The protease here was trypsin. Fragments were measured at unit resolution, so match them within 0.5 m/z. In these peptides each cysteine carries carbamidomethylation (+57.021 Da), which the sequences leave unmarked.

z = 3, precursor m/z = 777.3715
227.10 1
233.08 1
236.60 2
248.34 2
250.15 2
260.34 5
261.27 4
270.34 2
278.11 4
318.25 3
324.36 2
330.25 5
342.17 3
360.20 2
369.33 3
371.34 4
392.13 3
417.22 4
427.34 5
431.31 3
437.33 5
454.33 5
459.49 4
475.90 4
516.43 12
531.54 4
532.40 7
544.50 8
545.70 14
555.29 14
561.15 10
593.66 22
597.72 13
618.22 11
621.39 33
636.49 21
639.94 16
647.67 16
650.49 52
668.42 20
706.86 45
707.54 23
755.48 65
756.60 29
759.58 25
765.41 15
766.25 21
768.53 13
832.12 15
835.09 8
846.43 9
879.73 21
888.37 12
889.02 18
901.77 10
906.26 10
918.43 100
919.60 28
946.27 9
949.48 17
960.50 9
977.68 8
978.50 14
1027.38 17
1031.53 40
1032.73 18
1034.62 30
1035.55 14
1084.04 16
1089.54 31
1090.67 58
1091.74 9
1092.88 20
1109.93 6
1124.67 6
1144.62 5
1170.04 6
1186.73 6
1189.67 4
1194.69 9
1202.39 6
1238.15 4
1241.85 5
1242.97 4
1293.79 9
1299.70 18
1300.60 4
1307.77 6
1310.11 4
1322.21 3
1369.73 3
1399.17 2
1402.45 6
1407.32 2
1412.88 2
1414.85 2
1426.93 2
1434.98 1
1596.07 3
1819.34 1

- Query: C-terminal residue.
  Lysine [K].

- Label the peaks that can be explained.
  * 555.29 = y4+
* 668.42 = y5+ +L
* 755.48 = y6+ +S
* 918.43 = y7+ +Y
* 1031.53 = y8+ +L
* 516.43 = y8++
* 1144.62 = y9+ +I
* 1241.85 = y10+ +P
* 621.39 = y10++
* 960.50 = b8+
* 1089.54 = b9+ +E
* 545.70 = b9++
* 593.66 = b10++ +P
* 1299.70 = b11+ +I
* 650.49 = b11++
* 1412.88 = b12+ +L
* 706.86 = b12++
* 832.12 = b14++ +YS
* 888.37 = b15++ +L
* 1027.38 = b17++ +NY
* 1092.88 = b18++ +M
* 879.73 = b15-H2O++
* 324.36 = a3+
* 756.60 = y6+ M+1
* 919.60 = y7+ M+1
* 1242.97 = y10+ M+1
* 1300.60 = b11+ M+1

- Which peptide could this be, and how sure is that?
  - ITHYNESDEPILYSLNYMK: confident, 99%